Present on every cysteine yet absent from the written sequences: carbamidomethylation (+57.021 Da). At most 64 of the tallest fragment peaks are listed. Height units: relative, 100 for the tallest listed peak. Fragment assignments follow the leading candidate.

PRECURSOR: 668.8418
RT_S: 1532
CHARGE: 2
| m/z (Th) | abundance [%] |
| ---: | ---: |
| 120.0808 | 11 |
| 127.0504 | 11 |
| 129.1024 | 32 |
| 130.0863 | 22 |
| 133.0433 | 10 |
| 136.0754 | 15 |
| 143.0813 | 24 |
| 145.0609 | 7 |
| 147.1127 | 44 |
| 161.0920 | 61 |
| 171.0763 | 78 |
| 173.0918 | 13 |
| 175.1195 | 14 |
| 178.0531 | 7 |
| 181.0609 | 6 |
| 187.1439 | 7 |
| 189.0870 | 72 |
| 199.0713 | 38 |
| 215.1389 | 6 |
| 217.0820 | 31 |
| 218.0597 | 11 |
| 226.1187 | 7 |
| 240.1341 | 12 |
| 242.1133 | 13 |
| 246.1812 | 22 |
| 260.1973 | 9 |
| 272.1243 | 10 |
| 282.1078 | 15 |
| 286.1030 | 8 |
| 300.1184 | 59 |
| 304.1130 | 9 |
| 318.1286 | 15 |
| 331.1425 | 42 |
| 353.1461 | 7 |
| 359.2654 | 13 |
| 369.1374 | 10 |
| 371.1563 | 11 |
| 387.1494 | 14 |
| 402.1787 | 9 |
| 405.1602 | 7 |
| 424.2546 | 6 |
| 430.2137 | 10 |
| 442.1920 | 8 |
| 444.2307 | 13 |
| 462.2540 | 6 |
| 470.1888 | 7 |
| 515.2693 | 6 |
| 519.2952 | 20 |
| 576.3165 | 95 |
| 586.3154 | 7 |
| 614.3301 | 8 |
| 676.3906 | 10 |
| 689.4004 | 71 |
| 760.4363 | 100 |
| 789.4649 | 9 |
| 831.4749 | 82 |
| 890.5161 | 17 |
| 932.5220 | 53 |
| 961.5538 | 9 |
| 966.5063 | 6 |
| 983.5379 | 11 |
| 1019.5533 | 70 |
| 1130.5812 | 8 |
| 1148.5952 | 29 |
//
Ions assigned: 147.1127: y1 +K, 246.1812: y2 +V, 359.2654: y3 +L, 519.2952: y4 +C, 576.3165: y5 +G, 689.4004: y6 +L, 760.4363: y7 +A, 831.4749: y8 +A, 932.5220: y9 +T, 1019.5533: y10 +S, 1148.5952: y11 +E, 189.0870: b2 +TS, 318.1286: b3 +E, 405.1602: b4 +S, 129.1024: y1-H2O, 130.0863: y1-NH3, 1130.5812: y11-H2O, 171.0763: b2-H2O, 300.1184: b3-H2O, 387.1494: b4-H2O, 161.0920: a2, 143.0813: internal AA, 173.0918: internal TA, 199.0713: internal SE-H2O, 217.0820: internal SE, 218.0597: internal GC, 286.1030: internal SES-H2O, 304.1130: internal SES, 331.1425: internal LGC, 402.1787: internal ALGC, 430.2137: internal GCLV, 133.0433: immonium C(cam)
Best candidate: TSESTAALGCLVK
Est. probability: 99%
Modifications: only the fixed ones | Theoretical neutral mass: 1335.6704 Da | Precursor error: -1.0 ppm | Intensity explained: 79% | Order taken from the database: T1-S2

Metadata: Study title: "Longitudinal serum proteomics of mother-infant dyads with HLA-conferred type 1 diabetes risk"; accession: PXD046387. In terms of species, the sample is from Homo sapiens. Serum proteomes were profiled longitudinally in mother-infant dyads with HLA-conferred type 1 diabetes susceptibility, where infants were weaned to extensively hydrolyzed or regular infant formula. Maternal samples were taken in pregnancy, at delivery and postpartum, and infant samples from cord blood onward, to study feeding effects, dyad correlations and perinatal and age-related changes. Recorded for this sample: material: cord blood serum; clinical group: HLA-conferred type 1 diabetes risk; time: birth. Enzyme used for proteolysis: trypsin. Acquired on Q Exactive HF with HCD.